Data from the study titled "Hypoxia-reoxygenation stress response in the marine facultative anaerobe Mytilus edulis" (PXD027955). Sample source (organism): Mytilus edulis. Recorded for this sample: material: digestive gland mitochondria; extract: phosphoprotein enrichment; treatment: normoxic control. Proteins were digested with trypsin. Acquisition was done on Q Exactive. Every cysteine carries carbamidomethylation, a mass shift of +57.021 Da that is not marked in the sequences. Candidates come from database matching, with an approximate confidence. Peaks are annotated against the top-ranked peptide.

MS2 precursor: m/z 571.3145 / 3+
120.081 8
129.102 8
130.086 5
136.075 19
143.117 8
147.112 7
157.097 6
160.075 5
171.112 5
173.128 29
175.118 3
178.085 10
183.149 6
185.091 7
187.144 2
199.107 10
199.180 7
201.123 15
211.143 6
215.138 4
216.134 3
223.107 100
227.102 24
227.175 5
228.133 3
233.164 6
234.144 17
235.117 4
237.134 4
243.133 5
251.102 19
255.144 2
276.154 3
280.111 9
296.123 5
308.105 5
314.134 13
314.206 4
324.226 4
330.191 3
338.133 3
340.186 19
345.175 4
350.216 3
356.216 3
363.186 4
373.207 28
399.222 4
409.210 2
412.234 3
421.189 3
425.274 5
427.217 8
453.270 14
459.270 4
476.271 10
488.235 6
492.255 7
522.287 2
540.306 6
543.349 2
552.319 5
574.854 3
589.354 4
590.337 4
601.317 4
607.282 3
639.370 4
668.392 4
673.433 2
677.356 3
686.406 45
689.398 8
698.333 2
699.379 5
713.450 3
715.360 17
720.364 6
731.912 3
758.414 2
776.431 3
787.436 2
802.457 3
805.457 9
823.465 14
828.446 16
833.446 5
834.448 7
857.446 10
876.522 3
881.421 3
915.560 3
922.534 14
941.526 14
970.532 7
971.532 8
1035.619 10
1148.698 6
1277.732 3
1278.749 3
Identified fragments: y1-H2O 129.102, y1-NH3 130.086, immonium Y 136.075, y1 147.112, y2-H2O 216.134, a2 223.107, y2 234.144, b2 251.102, int SPE-H2O 296.123, int SPE 314.134, int PIL 324.226, b3 338.133, int PEL 340.186, y3-H2O 345.175, int IVH 350.216, int ELI 356.216, y3 363.186, y7++ 412.234, int SPEL 427.217, int PELI 453.270, y4 476.271, y10++ 574.854, y5 589.354, y11++ 639.370, y6-H2O 668.392, y6 686.406, int PELIVH 689.398, y7-H2O 805.457, y7 823.465, y8 922.534, y9 1035.619, y10 1148.698, y11 1277.732
Proposed peptide: SYSPELIVHPILESK
Probability: 99%
Calculated monoisotopic mass: 1710.9192 Da; Precursor error: +1.4 ppm; Bond coverage: 13 of 14; Observed mass: 1710.922 Da